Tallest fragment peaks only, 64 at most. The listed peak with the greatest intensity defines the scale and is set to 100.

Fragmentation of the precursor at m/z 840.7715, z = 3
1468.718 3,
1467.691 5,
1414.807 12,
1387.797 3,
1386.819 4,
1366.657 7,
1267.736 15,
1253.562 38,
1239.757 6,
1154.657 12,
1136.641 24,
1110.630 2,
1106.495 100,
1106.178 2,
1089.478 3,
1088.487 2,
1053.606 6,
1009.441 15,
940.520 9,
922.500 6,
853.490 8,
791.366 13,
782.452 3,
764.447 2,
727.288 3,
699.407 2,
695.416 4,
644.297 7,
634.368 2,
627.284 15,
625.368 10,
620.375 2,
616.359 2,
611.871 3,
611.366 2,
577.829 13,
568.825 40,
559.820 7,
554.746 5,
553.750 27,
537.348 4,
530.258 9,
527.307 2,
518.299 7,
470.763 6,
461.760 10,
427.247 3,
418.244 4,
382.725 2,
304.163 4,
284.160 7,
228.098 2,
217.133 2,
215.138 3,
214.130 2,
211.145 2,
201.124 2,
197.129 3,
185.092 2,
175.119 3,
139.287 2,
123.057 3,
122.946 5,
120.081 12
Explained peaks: 175.119 (y(1) +R), 304.163 (y(2) +E), 530.258 (y(4) +PE), 644.297 (y(5) +N), 791.366 (y(6) +F), 1009.441 (y(8) +SM), 1106.495 (y(9) +P), 553.750 (y(9)^2+), 1253.562 (y(10) +F), 627.284 (y(10)^2+), 1366.657 (y(11) +I), 1467.691 (y(12) +T), 214.130 (b(2) +GR), 537.348 (b(5) +PII), 695.416 (b(7) +SA), 782.452 (b(8) +S), 853.490 (b(9) +A), 427.247 (b(9)^2+), 940.520 (b(10) +S), 470.763 (b(10)^2+), 1053.606 (b(11) +L), 527.307 (b(11)^2+), 1154.657 (b(12) +T), 577.829 (b(12)^2+), 1267.736 (b(13) +I), 634.368 (b(13)^2+), 1414.807 (b(14) +F), 1088.487 (y(9)-H2O), 1089.478 (y(9)-NH3), 764.447 (b(8)-H2O), 382.725 (b(8)-H2O^2+), 418.244 (b(9)-H2O^2+), 461.760 (b(10)-H2O^2+), 518.299 (b(11)-H2O^2+), 1136.641 (b(12)-H2O), 568.825 (b(12)-H2O^2+), 625.368 (b(13)-H2O^2+), 1386.819 (a(14)), 185.092 (internal-PS), 197.129 (internal-LT-H2O), 201.124 (internal-IS), 211.145 (internal-PI), 215.138 (internal-LT), 120.081 (imm F)
Likeliest peptide: GRPIISASASLTIFPSMFNPEER
Posterior probability: 99%
Modifications: none | Calculated mass: 2519.2842 Da | Error: +3.3 ppm | Bonds covered: 16 of 22 | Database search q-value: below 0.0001 | Protein's organism: Mus musculus | Residues the ladder does not order: G1-R2, P3-I5, S6-A7, S16-M17, P20-E21

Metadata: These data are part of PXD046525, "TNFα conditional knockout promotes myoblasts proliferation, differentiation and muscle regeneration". Organism of origin: Mus musculus. The sample: material: primary myoblasts; genotype: floxed control (Tnf flox); time: 2 days differentiation; extract: cytoplasmic protein fraction. enzyme=trypsin. How were the spectra acquired? On Orbitrap Exploris 480, using HCD.